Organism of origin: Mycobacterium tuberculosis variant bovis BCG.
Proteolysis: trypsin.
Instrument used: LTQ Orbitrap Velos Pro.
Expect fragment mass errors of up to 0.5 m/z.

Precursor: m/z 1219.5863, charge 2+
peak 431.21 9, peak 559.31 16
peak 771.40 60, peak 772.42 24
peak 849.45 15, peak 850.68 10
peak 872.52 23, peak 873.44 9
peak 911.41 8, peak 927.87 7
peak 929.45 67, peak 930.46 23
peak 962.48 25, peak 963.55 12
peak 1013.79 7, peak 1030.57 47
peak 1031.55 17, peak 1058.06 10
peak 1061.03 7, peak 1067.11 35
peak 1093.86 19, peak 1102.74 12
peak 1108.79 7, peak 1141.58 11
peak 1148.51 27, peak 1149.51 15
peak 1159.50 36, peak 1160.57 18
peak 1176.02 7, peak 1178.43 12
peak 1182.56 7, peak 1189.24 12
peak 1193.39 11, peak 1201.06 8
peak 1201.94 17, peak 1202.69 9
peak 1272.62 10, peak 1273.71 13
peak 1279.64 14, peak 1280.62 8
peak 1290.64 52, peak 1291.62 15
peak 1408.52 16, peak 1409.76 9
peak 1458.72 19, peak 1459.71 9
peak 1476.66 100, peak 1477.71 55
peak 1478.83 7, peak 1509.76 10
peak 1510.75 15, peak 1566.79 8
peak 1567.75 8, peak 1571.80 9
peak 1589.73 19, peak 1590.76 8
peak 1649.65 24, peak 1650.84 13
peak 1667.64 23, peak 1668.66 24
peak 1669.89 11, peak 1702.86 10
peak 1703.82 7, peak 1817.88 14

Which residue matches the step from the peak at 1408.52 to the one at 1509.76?
A gap of 101.24 fits threonine (T), residue mass 101.05.

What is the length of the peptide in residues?
Peptide length = 22 residues.

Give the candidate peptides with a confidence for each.
AYAPFADLIWMETGTPDLEAAR
Certainty: 99%
Competing matches: none

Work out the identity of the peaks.
y13 at 1476.66; y9 at 929.45; y7 at 771.40; y13 isotope at 1477.71; y12 at 1290.64; y10 at 1030.57; y11 at 1159.50; y19(2+) at 1067.11; b10 at 1148.51; b9 at 962.48; y7 isotope at 772.42; b15 isotope at 1668.66; b15 at 1667.64; y8 at 872.52; y9 isotope at 930.46; y13-H2O at 1458.72; y14 at 1589.73; y11 isotope at 1160.57; y10 isotope at 1031.55; y5 at 559.31; b12 at 1408.52; b8 at 849.45; b10 isotope at 1149.51; y12 isotope at 1291.62; b11 at 1279.64; y16 at 1817.88; y20(2+) at 1102.74; b9 isotope at 963.55; y11-H2O at 1141.58; y19-H2O(2+) at 1058.06; y12-H2O at 1272.62; y15 at 1702.86; b13 at 1509.76; y8 isotope at 873.44; y13-H2O isotope at 1459.71; y14-H2O at 1571.80; y9-H2O at 911.41; y14 isotope at 1590.76; b11 isotope at 1280.62; b14 isotope at 1567.75; b14 at 1566.79; y15 isotope at 1703.82

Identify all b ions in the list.
b8, b9, b10, b11, b12, b13, b14 and b15.